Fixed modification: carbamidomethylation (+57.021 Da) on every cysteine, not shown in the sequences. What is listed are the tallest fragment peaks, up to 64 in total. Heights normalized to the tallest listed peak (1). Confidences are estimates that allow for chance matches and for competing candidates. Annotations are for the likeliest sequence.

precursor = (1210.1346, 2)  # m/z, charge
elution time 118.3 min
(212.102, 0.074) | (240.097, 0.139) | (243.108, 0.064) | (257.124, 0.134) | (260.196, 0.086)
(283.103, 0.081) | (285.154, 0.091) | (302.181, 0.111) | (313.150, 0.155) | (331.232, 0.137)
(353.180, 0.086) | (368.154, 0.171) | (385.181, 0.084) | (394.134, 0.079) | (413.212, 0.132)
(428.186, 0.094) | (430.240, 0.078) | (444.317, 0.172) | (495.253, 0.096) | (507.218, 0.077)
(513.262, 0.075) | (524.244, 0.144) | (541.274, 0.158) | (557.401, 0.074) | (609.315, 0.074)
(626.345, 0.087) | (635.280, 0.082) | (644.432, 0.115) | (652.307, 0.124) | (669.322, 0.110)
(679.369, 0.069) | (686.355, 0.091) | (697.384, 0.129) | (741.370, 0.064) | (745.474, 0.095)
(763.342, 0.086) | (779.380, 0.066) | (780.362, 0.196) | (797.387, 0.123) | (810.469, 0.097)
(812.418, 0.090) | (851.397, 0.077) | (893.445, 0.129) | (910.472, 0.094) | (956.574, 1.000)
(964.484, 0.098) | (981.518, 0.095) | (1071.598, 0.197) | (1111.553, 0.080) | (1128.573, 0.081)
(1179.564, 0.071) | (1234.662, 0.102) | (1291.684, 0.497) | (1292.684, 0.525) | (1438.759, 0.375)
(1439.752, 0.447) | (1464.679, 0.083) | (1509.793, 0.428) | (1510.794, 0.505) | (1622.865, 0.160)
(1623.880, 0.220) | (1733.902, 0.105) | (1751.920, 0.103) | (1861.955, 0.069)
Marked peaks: 260.20 is y2, 331.23 is y3, 444.32 is y4, 557.40 is y5, 644.43 is y6, 745.47 is y7, 956.57 is y9, 1071.60 is y10, 1234.66 is y11, 1291.68 is y12, 1438.76 is y13, 1509.79 is y14, 1622.87 is y15, 285.15 is b3, 413.21 is b4, 541.27 is b5, 669.32 is b6, 797.39 is b7, 910.47 is b8, 981.52 is b9, 1128.57 is b10, 609.32 is y11-NH3++, 1733.90 is y16-NH3, 1861.96 is y17-NH3, 524.24 is b5-NH3, 652.31 is b6-NH3, 779.38 is b7-H2O, 780.36 is b7-NH3, 893.45 is b8-NH3, 964.48 is b9-NH3, 1111.55 is b10-NH3, 212.10 is int(PN), 243.11 is int(NQ), 257.12 is int(QQ), 313.15 is int(PNT), 385.18 is int(QQQ), 428.19 is int(GNQQ), 513.26 is int(PNTSL), 626.35 is int(PNTSLL), 1292.68 is y12 isotope, 1439.75 is y13 isotope, 1510.79 is y14 isotope, 1623.88 is y15 isotope
Rank 1: IGNQQQQLAFGYDPNTSLLAIK (0.99)
PTMs: none; Formula: C108H171N29O34; Mass error: +0.1 ppm; Backbone bonds with an ion: 17 of 21; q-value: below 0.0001; Observed mass: 2418.255 Da; Order taken from the database: I1-N3, P14-N15, I21-K22

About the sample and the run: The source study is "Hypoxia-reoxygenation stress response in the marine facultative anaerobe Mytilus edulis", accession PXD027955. The biological source of the sample is Mytilus edulis. Conditions of this sample: material: digestive gland mitochondria; extract: phosphoprotein enrichment; treatment: hypoxia-reoxygenation (10 min anoxia, 15 min reoxygenation). Cleavage enzyme: trypsin. Source instrument: Q Exactive.